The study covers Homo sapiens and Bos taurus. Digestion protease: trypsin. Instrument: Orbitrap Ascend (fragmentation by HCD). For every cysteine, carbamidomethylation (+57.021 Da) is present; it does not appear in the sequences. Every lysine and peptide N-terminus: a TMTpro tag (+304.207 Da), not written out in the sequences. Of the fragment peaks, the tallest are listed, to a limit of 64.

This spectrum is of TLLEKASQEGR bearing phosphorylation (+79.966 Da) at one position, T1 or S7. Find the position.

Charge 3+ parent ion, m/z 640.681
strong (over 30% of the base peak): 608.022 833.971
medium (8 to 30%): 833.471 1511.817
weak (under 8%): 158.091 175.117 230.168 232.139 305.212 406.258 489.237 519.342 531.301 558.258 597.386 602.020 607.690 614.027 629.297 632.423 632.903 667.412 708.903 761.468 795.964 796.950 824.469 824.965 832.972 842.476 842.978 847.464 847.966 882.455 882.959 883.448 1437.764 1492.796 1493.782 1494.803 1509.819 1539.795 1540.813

The modification is assigned to S7: TLLEKAS[+79.9663]QEGR. b1 at 406.258, b2 at 519.342 and b5++ at 597.386 can be matched with the modification on S7, but not with it on T1.

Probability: 99%
Explained peaks: p-H3PO4+++ 608.022, y2 232.139, y1 175.117, b9-H3PO4++ 795.964, b5++ 597.386, b7-H3PO4++ 667.412, b10-H3PO4++ 824.469, b1 406.258, tag ion 305.212, b2 519.342, y6-H3PO4 629.297, b4 761.468, y4 489.237, b6++ 632.903, y7-H3PO4++ 531.301, b3 632.423, y10-H3PO4++ 708.903, y5-H3PO4 558.258, y1-NH3 158.091